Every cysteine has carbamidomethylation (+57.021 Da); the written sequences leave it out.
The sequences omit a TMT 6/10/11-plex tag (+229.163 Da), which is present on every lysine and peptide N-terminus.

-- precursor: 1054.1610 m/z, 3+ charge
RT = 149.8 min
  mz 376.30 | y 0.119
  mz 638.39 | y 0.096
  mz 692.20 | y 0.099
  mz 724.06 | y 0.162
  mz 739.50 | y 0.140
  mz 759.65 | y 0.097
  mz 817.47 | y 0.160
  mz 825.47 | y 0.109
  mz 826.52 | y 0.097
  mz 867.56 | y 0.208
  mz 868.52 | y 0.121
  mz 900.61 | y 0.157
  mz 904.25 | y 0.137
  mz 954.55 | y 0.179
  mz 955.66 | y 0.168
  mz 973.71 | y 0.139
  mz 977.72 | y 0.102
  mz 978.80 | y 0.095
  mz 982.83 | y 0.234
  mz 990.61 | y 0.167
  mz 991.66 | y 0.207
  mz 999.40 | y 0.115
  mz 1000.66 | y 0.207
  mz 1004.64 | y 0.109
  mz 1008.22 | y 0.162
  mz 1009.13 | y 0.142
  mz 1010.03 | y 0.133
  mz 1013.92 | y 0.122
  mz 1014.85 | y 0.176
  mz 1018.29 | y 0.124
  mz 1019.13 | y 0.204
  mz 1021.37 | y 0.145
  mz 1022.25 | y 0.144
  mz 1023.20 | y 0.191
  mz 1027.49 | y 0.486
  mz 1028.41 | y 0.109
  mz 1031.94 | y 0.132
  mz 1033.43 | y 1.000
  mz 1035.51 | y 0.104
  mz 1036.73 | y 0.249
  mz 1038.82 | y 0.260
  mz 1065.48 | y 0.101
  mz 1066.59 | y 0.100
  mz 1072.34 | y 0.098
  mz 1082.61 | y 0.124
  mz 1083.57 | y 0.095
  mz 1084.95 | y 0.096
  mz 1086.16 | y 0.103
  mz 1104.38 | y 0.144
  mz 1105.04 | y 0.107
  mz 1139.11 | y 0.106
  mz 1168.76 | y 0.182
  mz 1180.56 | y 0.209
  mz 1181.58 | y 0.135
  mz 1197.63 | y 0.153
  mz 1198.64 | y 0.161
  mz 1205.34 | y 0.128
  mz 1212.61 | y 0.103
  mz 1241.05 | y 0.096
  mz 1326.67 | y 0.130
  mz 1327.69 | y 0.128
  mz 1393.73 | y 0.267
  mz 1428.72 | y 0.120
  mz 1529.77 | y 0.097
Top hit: M(ox)WFDNQIHEADTTEDQSGATFDK
Confidence: 85%
Close rivals: MW(ox)FDNQIHEADTTEDQSGATFDK, 15%
Positional isomers that this scan does not fully resolve.
PTMs: oxidation on M1 | Calculated mass: 3159.4497 Da | Cleavages seen: 11 of 22 | From protein: Sodium/potassium-transporting ATPase subunit alpha-2 (Atp1a2, Q6PIE5) | Residues: 389-411 | Organism: Mus musculus | Neutral mass: 3159.461 Da | Order not shown by the fragments: M1-D4, N5-I7, H8-E9, D11-T13, S17-A19, F21-D22
Assigned peaks, taking the likeliest candidate: {"y1": 376.30, "y3": 638.39, "b9(2+)": 724.06, "y4": 739.50, "b10(2+)": 759.65, "b4": 825.47, "y6 or b12(2+)": 867.56, "y7": 954.55, "y8-NH3": 1065.48, "y8": 1082.61, "y8+i": 1083.57, "b16(2+)": 1104.38, "y19(2+)": 1168.76, "b7": 1180.56, "b7+i": 1181.58, "y9": 1197.63, "y10": 1326.67, "y10+i": 1327.69, "b9-H2O": 1428.72}

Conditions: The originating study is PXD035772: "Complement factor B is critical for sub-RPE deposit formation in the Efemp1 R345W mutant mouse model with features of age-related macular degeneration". The sample was taken from Mus musculus. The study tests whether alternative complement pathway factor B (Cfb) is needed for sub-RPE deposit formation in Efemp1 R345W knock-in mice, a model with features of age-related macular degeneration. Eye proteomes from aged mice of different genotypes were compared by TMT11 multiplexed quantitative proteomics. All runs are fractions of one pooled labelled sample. The protease used was trypsin. MS2 spectra: CID, acquired on Orbitrap Fusion Lumos. MS2 resolution: low (0.5 m/z tolerance).